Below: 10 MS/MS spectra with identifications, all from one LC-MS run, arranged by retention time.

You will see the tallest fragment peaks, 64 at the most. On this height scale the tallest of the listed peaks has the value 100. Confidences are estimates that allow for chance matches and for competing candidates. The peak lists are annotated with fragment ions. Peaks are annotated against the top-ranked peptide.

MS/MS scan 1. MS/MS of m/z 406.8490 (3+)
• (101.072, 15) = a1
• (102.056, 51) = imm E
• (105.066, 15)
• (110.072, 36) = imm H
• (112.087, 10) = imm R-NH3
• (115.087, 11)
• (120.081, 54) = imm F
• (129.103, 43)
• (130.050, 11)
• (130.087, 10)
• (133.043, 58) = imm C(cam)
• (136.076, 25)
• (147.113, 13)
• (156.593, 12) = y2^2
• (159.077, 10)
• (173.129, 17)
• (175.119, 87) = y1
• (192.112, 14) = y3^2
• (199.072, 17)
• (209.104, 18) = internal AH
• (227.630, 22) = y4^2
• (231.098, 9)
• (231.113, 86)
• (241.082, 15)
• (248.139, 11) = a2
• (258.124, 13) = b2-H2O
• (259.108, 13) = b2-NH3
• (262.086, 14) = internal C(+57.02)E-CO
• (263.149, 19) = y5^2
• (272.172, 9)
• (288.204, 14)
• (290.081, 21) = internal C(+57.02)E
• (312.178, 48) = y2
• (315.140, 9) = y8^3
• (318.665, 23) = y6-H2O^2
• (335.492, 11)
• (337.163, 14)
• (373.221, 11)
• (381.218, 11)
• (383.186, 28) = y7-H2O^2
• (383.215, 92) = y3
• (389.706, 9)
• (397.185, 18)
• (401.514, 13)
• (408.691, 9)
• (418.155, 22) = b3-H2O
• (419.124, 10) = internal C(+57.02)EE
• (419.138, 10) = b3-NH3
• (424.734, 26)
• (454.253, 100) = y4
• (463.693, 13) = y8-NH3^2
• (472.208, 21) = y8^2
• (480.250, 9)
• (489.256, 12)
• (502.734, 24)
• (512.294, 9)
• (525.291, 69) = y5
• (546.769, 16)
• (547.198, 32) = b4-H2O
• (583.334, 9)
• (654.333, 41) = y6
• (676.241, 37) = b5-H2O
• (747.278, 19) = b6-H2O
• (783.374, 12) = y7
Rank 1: QFC(+57.02)EEAAAHR
Est. probability: 0.99
Formula: C50H75N17O17S
Precursor mass error: +0.3 ppm
Share of listed intensity explained: 67%

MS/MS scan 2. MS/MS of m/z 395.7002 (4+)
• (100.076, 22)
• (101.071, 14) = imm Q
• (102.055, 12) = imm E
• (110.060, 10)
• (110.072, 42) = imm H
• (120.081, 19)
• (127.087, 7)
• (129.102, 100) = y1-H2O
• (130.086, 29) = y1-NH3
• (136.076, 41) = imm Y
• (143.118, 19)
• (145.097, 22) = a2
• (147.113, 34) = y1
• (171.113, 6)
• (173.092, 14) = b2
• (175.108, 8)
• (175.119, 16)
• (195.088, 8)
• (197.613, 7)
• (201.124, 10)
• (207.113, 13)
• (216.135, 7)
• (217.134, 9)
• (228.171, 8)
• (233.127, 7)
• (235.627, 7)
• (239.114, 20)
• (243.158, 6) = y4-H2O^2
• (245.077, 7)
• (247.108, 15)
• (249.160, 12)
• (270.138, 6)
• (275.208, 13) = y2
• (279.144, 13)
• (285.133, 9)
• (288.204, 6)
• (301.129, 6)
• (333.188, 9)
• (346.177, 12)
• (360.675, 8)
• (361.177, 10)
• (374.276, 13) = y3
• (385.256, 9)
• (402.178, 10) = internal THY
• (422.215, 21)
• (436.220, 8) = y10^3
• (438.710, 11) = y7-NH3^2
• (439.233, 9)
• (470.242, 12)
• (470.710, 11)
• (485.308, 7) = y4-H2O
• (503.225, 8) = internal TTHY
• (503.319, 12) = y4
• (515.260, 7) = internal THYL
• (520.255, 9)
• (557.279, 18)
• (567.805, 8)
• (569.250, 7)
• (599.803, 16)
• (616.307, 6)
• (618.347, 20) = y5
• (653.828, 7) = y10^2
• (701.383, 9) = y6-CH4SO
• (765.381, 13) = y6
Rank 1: ATTHYLQM(+15.99)DEVKK
Est. probability: 0.99
Formula: C68H110N18O23S
Precursor mass error: +0.3 ppm
Share of listed intensity explained: 50%
Protein's organism: Mus musculus

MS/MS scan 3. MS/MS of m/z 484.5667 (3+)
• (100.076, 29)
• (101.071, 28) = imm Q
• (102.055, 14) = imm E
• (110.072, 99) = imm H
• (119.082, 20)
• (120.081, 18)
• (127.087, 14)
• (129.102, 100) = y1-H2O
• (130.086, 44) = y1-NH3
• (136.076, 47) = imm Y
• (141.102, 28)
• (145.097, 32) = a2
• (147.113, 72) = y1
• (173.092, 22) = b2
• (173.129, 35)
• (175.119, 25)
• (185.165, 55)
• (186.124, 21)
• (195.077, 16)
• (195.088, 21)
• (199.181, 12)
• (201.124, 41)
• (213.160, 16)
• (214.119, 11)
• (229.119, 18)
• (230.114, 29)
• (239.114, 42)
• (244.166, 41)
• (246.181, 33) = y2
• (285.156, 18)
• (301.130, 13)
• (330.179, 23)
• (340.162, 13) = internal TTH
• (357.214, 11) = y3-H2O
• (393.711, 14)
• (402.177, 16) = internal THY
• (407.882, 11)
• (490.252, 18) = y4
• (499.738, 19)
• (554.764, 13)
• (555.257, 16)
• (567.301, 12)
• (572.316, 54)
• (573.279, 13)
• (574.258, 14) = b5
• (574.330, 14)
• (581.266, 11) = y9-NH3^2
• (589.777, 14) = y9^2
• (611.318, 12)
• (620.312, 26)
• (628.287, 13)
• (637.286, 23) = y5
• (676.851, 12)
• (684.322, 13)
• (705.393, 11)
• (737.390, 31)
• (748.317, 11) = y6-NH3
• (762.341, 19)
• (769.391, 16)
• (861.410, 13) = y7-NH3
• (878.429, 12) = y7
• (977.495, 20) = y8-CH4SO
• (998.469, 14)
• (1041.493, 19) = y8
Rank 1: ATTHYLQM(+15.99)DEVK
Est. probability: 0.99
Formula: C62H98N16O22S
Precursor mass error: +1.4 ppm
Share of listed intensity explained: 44%
Protein's organism: Mus musculus

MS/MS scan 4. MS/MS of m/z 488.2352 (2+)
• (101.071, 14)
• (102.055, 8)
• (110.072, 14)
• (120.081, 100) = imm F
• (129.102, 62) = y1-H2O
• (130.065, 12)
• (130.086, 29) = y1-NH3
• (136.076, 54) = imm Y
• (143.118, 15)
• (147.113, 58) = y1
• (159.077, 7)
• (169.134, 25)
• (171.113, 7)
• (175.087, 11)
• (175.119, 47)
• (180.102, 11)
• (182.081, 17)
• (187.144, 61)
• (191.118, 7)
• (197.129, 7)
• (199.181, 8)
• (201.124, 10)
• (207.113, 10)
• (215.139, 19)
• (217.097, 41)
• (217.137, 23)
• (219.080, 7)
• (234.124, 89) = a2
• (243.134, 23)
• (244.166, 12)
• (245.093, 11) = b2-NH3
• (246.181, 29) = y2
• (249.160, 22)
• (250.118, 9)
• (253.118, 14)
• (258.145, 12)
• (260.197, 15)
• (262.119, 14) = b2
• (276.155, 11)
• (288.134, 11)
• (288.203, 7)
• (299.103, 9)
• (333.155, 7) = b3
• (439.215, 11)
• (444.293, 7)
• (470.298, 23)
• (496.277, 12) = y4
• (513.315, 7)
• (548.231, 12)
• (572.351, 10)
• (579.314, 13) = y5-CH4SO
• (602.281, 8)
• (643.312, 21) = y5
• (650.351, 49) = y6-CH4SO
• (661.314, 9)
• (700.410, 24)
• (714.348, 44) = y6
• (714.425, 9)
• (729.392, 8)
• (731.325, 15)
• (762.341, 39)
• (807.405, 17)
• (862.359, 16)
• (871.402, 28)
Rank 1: NFAM(+15.99)SYVK
Est. probability: 0.99
Formula: C44H66N10O13S
Precursor mass error: +2.8 ppm
Share of listed intensity explained: 43%
Protein's organism: Mus musculus

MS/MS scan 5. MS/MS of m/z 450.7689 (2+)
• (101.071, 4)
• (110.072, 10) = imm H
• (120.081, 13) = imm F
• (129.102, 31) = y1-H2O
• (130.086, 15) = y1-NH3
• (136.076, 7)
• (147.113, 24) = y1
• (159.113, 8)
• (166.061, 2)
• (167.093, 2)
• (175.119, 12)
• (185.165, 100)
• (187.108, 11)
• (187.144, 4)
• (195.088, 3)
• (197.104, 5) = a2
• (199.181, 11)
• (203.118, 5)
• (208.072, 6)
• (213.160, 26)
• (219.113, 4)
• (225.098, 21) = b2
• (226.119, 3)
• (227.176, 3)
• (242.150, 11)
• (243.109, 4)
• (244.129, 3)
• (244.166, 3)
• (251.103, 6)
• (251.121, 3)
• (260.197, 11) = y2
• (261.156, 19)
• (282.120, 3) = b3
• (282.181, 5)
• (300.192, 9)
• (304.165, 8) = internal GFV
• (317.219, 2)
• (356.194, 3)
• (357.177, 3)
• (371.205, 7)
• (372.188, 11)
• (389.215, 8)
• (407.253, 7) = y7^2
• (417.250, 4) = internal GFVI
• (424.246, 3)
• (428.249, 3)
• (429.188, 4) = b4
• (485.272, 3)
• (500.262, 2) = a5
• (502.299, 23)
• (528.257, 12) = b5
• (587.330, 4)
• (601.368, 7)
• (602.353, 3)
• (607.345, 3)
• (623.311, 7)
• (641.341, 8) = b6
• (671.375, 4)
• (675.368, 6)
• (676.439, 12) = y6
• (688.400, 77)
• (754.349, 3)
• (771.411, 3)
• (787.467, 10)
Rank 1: SHGFVILK
Est. probability: 0.99
Formula: C43H69N11O10
Precursor mass error: +0.4 ppm
Share of listed intensity explained: 29%
Protein's organism: Mus musculus

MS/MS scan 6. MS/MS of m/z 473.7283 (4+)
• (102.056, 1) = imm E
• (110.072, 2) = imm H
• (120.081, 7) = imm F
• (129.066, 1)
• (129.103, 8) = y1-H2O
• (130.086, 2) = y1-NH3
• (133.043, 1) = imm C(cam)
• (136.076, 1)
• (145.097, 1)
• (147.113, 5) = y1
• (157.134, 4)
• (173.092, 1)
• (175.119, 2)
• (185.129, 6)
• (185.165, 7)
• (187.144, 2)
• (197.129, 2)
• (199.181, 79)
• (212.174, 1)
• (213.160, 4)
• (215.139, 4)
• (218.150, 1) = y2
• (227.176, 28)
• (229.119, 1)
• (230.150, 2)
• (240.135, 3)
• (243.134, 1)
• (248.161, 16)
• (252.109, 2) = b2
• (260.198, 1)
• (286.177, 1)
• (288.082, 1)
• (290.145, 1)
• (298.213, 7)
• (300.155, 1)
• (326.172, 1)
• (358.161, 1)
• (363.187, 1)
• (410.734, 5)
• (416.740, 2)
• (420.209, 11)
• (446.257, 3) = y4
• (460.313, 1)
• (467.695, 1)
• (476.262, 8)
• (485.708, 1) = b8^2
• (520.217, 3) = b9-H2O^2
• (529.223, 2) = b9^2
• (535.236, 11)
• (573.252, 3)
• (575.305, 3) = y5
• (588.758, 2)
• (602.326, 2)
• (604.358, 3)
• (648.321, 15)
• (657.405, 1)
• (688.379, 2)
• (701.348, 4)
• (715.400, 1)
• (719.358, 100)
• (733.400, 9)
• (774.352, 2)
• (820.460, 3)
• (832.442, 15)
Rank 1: NHGLHHC(+57.02)NSFLEDLAK
Est. probability: 0.90
Formula: C81H122N26O25S
Precursor mass error: +2.4 ppm
Share of listed intensity explained: 10%
Protein's organism: Mus musculus
Likely interfering peptide: IIALDGDTK (2+), giving 227.176 -> b2; 248.161 -> y2; 298.213 -> b3; 363.187 -> y3; 420.209 -> y4; 535.236 -> y5; 648.321 -> y6; 719.358 -> y7; 832.442 -> y8

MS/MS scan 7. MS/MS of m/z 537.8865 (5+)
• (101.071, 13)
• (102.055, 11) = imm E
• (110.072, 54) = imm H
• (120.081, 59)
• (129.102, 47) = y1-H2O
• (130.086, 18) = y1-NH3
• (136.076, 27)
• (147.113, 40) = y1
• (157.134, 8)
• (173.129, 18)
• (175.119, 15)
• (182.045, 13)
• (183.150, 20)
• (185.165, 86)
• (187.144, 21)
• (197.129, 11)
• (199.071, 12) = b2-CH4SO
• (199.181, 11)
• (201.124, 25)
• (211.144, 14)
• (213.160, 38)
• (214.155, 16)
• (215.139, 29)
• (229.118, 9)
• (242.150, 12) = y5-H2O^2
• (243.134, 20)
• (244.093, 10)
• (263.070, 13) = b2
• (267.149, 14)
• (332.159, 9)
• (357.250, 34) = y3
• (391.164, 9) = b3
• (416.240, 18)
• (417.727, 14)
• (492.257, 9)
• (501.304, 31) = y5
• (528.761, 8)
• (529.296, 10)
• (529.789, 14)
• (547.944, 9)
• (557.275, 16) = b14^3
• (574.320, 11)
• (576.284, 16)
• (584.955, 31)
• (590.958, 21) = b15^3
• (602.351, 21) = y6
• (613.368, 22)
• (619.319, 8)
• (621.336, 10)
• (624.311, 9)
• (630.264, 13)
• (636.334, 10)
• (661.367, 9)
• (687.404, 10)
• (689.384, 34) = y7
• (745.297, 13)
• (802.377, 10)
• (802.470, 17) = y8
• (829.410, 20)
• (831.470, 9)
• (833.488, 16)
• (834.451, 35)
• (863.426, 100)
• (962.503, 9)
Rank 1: DM(+15.99)KPVETHNLHTLHTILSTGSPLK
Est. probability: 0.90
Formula: C117H193N33O37S
Precursor mass error: +0.2 ppm
Share of listed intensity explained: 29%
Protein's organism: Mus musculus

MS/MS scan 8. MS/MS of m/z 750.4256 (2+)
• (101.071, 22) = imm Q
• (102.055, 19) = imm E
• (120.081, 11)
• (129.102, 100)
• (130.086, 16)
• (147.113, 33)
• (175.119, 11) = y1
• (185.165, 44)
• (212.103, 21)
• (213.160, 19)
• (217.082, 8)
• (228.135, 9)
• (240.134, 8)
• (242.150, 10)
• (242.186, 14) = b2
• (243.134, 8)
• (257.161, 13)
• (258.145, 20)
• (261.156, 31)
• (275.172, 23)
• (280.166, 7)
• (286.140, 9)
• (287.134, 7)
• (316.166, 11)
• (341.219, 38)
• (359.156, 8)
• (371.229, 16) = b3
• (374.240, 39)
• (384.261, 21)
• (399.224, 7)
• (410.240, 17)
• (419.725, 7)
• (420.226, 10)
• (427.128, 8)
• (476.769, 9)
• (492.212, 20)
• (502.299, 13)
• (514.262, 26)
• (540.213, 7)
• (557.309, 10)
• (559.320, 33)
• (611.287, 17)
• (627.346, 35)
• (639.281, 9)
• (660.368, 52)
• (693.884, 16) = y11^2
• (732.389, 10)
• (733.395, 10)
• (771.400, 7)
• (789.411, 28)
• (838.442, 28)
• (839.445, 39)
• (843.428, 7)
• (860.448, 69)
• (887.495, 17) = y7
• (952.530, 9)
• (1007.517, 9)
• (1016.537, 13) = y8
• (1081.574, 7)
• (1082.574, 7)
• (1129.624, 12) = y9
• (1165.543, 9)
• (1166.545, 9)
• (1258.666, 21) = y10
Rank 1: IKELETEIQQLR
Est. probability: 0.90
Formula: C65H114N18O22
Precursor mass error: +0.8 ppm
Share of listed intensity explained: 13%
Protein's organism: Mus musculus

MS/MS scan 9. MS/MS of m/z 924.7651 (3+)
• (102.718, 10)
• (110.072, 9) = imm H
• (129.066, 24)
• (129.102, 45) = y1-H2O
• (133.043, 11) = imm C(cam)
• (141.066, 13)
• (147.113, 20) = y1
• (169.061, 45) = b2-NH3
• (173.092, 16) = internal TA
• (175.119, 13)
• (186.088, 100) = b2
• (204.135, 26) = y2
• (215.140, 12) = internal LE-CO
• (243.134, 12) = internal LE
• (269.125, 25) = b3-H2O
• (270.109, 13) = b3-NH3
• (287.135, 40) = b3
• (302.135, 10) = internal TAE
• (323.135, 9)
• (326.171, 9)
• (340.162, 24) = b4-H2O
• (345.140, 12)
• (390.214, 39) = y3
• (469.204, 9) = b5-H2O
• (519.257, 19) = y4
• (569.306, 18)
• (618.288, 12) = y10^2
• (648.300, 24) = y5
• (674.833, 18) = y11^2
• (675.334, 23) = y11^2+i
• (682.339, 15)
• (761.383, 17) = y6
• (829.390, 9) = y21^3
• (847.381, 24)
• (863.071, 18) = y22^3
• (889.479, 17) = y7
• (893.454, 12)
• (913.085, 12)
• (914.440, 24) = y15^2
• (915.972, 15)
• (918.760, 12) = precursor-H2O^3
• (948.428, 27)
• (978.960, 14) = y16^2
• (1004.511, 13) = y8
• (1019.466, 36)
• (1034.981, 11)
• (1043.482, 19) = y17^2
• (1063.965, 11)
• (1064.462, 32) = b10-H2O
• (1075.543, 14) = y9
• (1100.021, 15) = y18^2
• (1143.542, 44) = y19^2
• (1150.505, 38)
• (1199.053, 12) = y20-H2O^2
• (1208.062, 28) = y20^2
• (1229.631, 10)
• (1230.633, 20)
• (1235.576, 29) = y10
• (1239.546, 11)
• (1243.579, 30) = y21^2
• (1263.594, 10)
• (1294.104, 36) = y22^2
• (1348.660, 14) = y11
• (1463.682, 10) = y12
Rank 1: GQTAESLEEHNLDIC(+57.02)ADKIEEWGK
Est. probability: 0.99
Formula: C117H182N32O44S
Precursor mass error: +0.9 ppm
Share of listed intensity explained: 73%
Protein's organism: Mus musculus

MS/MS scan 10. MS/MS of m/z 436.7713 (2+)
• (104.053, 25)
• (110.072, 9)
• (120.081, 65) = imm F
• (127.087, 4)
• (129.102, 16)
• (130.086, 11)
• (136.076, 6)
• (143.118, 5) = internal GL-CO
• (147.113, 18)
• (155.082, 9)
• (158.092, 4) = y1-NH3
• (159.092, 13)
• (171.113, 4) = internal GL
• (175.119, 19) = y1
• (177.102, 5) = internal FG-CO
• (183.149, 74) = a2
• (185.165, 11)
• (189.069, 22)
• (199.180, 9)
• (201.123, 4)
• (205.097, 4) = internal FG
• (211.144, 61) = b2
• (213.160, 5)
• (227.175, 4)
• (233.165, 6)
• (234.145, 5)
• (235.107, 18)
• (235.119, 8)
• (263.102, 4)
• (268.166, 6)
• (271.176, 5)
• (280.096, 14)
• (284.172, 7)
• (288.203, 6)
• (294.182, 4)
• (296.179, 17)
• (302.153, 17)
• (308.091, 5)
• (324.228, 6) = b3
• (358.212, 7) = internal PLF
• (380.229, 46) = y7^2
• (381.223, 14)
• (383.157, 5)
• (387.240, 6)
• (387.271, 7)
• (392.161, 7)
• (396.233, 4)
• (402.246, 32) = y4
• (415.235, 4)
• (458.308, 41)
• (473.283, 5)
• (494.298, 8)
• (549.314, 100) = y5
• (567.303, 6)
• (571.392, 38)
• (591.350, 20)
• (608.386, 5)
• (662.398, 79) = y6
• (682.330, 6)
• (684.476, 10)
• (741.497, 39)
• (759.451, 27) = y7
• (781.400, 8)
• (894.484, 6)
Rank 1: LPLFGLGR
Est. probability: 0.90
Formula: C42H69N11O9
Precursor mass error: +0.1 ppm
Share of listed intensity explained: 51%
Protein's organism: Mus musculus
Likely interfering peptide: MGLLAVLR (2+), giving 189.069 -> b2; 288.203 -> y2; 302.153 -> b3; 387.271 -> y3; 415.235 -> b4; 458.308 -> y4; 571.392 -> y5; 684.476 -> y6; 741.497 -> y7

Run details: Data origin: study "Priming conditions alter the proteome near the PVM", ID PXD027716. The sample under study is from Mus musculus. Experimental condition: strain: T. gondii ME49 expressing GFP and luciferase; material: bone marrow-derived dendritic cells; treatment: Toxoplasma gondii infection; time: 2 h post-infection. The peptides result from digestion with trypsin. The instrument was Q Exactive HF, and the fragmentation method was HCD.